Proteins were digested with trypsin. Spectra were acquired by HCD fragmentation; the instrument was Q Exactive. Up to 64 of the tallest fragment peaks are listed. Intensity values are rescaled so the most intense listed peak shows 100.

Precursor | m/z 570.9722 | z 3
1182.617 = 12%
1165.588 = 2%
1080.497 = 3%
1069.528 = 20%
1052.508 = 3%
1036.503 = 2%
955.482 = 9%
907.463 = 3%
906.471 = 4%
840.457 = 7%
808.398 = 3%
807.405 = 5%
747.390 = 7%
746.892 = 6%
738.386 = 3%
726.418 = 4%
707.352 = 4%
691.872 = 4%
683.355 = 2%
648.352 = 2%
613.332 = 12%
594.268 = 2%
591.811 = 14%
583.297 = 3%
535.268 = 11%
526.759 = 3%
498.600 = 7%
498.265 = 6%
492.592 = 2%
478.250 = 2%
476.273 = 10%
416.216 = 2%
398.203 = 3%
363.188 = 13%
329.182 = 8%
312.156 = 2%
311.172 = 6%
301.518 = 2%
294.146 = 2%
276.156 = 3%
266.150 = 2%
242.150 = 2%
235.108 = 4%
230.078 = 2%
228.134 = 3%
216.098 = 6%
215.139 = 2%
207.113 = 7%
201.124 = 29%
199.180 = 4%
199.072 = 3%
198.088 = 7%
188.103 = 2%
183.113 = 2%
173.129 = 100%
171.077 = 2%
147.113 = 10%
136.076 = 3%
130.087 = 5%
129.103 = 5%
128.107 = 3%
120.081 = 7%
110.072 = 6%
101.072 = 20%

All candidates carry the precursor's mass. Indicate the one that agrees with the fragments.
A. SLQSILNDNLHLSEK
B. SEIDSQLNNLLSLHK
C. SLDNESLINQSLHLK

A

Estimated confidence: 0.99
What each peak is: 101.072 imm(Q) | 110.072 imm(H) | 129.103 y1-18 | 130.087 y1-17 | 147.113 y1 | 173.129 a2 | 183.113 b2-18 | 188.103 internal QS-28 | 198.088 internal QS-18 | 201.124 b2 | 216.098 internal QS | 228.134 internal LN | 230.078 internal ND | 242.150 internal LQ | 276.156 y2 | 311.172 b3-18 | 312.156 b3-17 | 329.182 b3 | 363.188 y3 | 398.203 b4-18 | 416.216 b4 | 476.273 y4 | 478.250 y8(2+) | 526.759 y9-17(2+) | 535.268 y9(2+) | 583.297 y10-17(2+) | 591.811 y10(2+) | 613.332 y5 | 648.352 y11(2+) | 683.355 y12-17(2+) | 691.872 y12(2+) | 726.418 y6 | 746.892 y13-18(2+) | 747.390 y13-17(2+) | 840.457 y7 | 955.482 y8 | 1052.508 y9-17 | 1069.528 y9 | 1165.588 y10-17 | 1182.617 y10